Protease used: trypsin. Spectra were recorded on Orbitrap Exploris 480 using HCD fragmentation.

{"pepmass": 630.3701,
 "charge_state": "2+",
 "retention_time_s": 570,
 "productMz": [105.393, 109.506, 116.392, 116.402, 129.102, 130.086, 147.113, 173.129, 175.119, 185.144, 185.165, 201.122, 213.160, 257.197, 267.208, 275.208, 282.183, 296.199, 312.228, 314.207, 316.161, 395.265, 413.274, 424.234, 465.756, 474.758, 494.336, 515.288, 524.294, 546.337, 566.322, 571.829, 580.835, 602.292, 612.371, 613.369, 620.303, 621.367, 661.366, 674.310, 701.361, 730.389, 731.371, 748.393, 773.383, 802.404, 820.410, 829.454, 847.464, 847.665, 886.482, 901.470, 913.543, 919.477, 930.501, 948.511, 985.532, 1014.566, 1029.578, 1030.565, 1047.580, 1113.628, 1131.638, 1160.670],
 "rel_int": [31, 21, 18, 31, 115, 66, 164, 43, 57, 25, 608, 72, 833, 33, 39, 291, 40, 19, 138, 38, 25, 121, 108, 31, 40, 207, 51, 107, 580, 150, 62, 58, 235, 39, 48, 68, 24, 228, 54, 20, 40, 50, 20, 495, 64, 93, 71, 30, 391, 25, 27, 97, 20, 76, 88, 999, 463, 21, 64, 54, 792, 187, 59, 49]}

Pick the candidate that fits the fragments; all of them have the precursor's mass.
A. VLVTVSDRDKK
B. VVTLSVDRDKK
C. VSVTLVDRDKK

Candidate A.

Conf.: 99%
Matched peaks:
ion	m/z
y1-H2O	129.102
y1-NH3	130.086
y1	147.113
internal VT-CO	173.129
a2	185.165
internal VT	201.122
b2	213.160
y2-H2O	257.197
y2	275.208
internal LVT-H2O	296.199
b3	312.228
internal LVT	314.207
b4-H2O	395.265
b4	413.274
y7++	424.234
y8-H2O++	465.756
y8++	474.758
b5-H2O	494.336
y9-H2O++	515.288
y9++	524.294
y4	546.337
y10-H2O++	571.829
y10++	580.835
prec-H2O++	621.367
y5	661.366
y6-H2O	730.389
y6-NH3	731.371
y6	748.393
y7-H2O	829.454
y7	847.464
y8-H2O	930.501
y8	948.511
b9	985.532
y9-H2O	1029.578
y9	1047.580
b10	1113.628
y10	1160.670